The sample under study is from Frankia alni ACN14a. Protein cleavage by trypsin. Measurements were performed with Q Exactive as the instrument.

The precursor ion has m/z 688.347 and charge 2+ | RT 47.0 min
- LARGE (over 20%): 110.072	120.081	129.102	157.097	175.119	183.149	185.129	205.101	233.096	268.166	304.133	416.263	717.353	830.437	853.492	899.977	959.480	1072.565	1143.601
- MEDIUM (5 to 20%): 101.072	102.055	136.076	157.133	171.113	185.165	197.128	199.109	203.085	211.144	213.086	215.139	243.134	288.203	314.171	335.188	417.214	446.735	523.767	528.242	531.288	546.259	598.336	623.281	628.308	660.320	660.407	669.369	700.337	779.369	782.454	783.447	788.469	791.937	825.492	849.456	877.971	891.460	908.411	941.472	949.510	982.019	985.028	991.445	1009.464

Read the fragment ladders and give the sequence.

Precursor neutral mass is 1374.679 Da (m/z 688.347, charge state 2+).

y fragments, read from the C-terminus, starting with one water and one proton (19.018):
y1 175.119: +156.101 = R
y2 288.203: +113.084 = L/I
y3 416.263: +128.060 = Q
y4 531.288: +115.025 = D
y ion 717.353: +186.065 = a mass that would fit W, or A + D, or E + G
y ion 830.437: +113.084 = L/I
y ion 959.480: +129.043 = E
y ion 1072.565: +113.085 = L/I
y ion 1143.601: +71.036 = A
Final y -> MH+: 232.09 = a mass that would fit M + T

b ladder as read from the N-terminus, with a proton (1.007) as the base:
b2 233.096: +232.089 = a mass that would fit M + T
b3 304.133: +71.037 = A
b4 417.214: +113.081 = L/I
b5 546.259: +129.045 = E

Result: {232.089}ALEL{186.065}DQLR, incomplete where a mass is shown. L stands for leucine or isoleucine, which have the same mass.

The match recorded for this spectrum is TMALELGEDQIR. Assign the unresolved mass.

232.089 Da is TM, whose residues add up to 232.088.
186.065 Da is GE, whose residues add up to 186.064.
Total: 1374.681 Da calculated, 1374.679 Da from the precursor.

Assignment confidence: 99%
Fragment matches: 101.072 (immonium Q) | 102.055 (immonium E) | 157.133 (internal AL-CO) | 171.113 (internal LG) | 175.119 (y1) | 185.129 (internal AL) | 203.085 (internal MA) | 205.101 (a2) | 215.139 (internal LE-CO) | 233.096 (b2) | 243.134 (internal LE) | 288.203 (y2) | 304.133 (b3) | 314.171 (internal ALE) | 416.263 (y3) | 417.214 (b4) | 531.288 (y4) | 546.259 (b5) | 717.353 (y6) | 830.437 (y7) | 941.472 (y8-H2O) | 959.480 (y8) | 1072.565 (y9) | 1143.601 (y10)